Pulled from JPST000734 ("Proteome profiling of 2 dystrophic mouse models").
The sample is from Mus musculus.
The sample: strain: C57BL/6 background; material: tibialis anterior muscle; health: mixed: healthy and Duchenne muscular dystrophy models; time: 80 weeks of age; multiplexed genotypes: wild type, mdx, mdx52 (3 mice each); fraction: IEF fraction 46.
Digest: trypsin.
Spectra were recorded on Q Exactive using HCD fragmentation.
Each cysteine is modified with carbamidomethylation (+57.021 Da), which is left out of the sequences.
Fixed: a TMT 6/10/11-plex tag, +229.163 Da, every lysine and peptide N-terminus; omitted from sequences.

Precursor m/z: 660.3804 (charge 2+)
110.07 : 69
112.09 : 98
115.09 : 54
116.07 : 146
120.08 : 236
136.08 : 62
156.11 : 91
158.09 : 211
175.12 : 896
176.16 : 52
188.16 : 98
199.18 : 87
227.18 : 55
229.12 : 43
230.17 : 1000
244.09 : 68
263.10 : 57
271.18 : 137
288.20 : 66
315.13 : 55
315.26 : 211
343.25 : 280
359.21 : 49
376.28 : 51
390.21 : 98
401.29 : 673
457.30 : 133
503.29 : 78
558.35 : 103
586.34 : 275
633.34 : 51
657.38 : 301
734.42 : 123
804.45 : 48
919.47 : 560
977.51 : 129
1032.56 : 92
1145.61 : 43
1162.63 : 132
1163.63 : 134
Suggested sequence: INEAFDLLR (prob. 0.99)
Modified residues: only the fixed ones; Theoretical neutral mass: 1318.7448 Da; Backbone bonds with an ion: 8 of 8; Protein's organism: Mus musculus; Precursor neutral mass: 1318.746 Da; Residues whose order the peaks leave open: none
Annotation:
112.09	immonium R-NH3
120.08	immonium F
158.09	y1-NH3
175.12	y1
199.18	internal LL-CO
227.18	internal LL
229.12	internal DL
230.17	whole tag
244.09	internal NE
263.10	internal FD
271.18	y2-NH3
288.20	y2
315.13	internal NEA
315.26	a1
343.25	b1
401.29	y3
457.30	b2
558.35	a3
586.34	b3
657.38	b4
734.42	y6
804.45	b5
919.47	b6
977.51	y8
1032.56	b7